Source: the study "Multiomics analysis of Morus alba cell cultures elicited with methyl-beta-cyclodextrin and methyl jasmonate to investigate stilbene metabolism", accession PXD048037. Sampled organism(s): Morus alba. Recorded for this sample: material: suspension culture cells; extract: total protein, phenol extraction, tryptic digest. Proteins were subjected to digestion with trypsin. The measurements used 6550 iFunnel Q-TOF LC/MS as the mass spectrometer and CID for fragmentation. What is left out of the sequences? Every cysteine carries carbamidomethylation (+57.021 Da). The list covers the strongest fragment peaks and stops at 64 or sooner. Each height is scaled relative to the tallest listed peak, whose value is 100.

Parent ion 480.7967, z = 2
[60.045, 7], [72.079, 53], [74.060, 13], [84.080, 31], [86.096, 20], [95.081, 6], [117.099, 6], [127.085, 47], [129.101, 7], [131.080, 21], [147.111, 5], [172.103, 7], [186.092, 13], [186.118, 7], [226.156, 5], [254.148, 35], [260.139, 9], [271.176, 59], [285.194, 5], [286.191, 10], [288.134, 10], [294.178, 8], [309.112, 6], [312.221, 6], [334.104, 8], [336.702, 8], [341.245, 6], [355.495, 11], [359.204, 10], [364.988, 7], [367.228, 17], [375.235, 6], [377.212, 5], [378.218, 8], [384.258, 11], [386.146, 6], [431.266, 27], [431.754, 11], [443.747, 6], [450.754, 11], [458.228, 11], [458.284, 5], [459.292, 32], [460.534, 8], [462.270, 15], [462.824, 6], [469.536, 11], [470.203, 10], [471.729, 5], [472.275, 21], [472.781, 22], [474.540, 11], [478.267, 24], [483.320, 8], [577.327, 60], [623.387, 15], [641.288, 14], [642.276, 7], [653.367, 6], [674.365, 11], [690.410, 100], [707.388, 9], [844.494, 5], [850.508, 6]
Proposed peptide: VK(+43.01)VITTTR
Reliability: 0.65
Other contenders: VK(+43.01)IVTTTR (0.25)
Neutral mass: 959.579 Da
Explained peaks, taking the likeliest candidate:
- Imm-V, 72.079
- Imm-T, 74.060
- Imm-L/I, 86.096
- b2-NH3, 254.148
- b2, 271.176
- y6-H2O(2+), 336.702
- y3-H2O, 359.204
- y3, 377.212
- internal-K(+43.01)VI, 384.258
- y7(2+), 431.266
- precursor-NH3(2+), 472.275
- precursor-NH3(2+) 13C, 472.781
- y4, 478.267
- b4, 483.320
- y6, 690.410
- y7-NH3, 844.494